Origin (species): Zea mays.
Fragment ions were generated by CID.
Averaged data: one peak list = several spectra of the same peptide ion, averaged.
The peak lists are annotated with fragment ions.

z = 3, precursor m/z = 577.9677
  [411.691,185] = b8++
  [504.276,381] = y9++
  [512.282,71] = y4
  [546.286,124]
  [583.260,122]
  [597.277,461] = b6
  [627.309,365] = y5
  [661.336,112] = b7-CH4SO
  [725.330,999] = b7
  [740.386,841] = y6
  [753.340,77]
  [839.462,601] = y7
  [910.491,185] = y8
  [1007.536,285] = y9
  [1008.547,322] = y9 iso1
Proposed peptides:
  AAHM(+15.99)LGQPAVLDFFAK (90%)
Elemental formula: C80H122N20O21S
Matched intensity: 94%
Backbone bonds with an ion: 7 of 15